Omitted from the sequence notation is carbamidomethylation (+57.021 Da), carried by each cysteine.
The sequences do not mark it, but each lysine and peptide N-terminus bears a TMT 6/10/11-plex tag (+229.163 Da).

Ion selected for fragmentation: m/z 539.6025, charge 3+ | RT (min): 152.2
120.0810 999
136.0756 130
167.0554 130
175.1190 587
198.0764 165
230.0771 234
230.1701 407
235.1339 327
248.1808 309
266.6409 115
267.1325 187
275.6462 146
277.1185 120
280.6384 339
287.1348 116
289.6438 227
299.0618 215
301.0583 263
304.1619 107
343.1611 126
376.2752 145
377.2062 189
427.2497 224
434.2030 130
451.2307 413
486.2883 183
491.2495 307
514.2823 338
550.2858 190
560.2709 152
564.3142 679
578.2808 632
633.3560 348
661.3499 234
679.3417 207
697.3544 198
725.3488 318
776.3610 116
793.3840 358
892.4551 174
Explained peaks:
- 175.1190: y1
- 304.1619: y2
- 451.2307: y3
- 564.3142: y4
- 679.3417: y5
- 793.3840: y6
- 892.4551: y7
- 377.2062: b1
- 491.2495: b2
- 578.2808: b3
- 725.3488: b4
- 287.1348: y2-NH3
- 434.2030: y3-NH3
- 776.3610: y6-NH3
- 427.2497: b2-CH4SO
- 514.2823: b3-CH4SO
- 560.2709: b3-H2O
- 661.3499: b4-CH4SO
- 550.2858: a3
- 697.3544: a4
- 230.0771: internal-ND
- 277.1185: internal-FE
- 343.1611: internal-NDI
- 120.0810: imm F
- 230.1701: tag ion
Hits:
1. M(+15.99)NSFVNDIFER (confidence 99%)
Molecular formula: C68[13C]4H110N17[15N]O22S | Mass error: -0.7 ppm | Intensity explained: 70% | Peptide ends: one end was not made by the enzyme | Residues whose order the peaks leave open: none

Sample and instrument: Sample from Homo sapiens. The sample: material: lung tissue; clinical group: never-smoker lung adenocarcinoma without EGFR or ALK alteration; extract: tryptic peptides, high-pH reversed-phase fraction, global proteome; fraction: 3. Digestion protease: trypsin. Instrument used: Q Exactive. Fragmentation used: HCD.